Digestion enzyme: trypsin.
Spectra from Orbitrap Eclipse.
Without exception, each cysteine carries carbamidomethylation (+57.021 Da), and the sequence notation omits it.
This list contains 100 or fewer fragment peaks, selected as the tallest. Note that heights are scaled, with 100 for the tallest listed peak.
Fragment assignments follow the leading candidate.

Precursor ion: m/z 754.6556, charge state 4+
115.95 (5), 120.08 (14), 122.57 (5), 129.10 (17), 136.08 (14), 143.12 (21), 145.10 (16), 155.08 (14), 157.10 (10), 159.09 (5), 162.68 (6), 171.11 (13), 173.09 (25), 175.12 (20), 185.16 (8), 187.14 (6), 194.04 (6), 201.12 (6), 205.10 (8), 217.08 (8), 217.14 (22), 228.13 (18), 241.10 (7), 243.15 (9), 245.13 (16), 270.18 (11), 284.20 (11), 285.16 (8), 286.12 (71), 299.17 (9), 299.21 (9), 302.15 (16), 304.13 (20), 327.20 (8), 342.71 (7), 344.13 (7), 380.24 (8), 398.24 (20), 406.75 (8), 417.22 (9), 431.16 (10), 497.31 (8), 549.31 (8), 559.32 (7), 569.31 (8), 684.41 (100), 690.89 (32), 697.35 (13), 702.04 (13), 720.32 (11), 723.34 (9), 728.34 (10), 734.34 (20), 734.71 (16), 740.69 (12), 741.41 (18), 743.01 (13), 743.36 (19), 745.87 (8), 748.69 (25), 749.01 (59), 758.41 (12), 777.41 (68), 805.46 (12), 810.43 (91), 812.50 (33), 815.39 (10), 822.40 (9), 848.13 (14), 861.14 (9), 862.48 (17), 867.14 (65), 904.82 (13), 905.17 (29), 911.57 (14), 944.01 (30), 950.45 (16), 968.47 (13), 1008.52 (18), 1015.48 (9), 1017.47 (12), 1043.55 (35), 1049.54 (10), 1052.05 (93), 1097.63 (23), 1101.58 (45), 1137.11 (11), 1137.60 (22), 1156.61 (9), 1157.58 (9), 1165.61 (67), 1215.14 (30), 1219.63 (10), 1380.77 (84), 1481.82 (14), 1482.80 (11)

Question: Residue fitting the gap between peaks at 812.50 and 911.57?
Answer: Gap: 99.07 | Match: valine (V) | Residue mass: 99.07

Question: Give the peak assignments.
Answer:
129.10 → internal-VG-CO
136.08 → immonium Y
143.12 → internal-LG-CO
145.10 → a2
155.08 → b2-H2O
157.10 → internal-VG
159.09 → immonium W
171.11 → internal-LG
173.09 → b2
175.12 → y1
217.08 → internal-SE
217.14 → internal-ML-CO
228.13 → internal-VGA
243.15 → internal-NK
245.13 → internal-ML
270.18 → internal-GIV
284.20 → internal-LGI
286.12 → b3-H2O
302.15 → internal-MLG
304.13 → b3
327.20 → internal-KTP
342.71 → y6++
398.24 → y7-NH3++
406.75 → y7++
417.22 → b4
549.31 → y10++
569.31 → b6-H2O
684.41 → y6
690.89 → y12++
734.71 → y19+++
741.41 → y13++
758.41 → y20+++
777.41 → y21+++
805.46 → y14++
810.43 → b23+++
812.50 → y7
848.13 → y23+++
862.48 → y15++
867.14 → y24+++
904.82 → y25+++
911.57 → y8
944.01 → y16++
1008.52 → y17++
1043.55 → y18-NH3++
1052.05 → y18++
1097.63 → y10
1101.58 → y19++
1137.11 → y20++
1137.60 → y20++ isotope
1156.61 → y21-H2O++
1157.58 → b22-H2O++
1165.61 → y21++
1215.14 → b23++
1380.77 → y12
1481.82 → y13

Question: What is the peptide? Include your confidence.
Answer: ATMLGIVGAVSEYNKTPWGEVKPVEAIR (confidence 99%)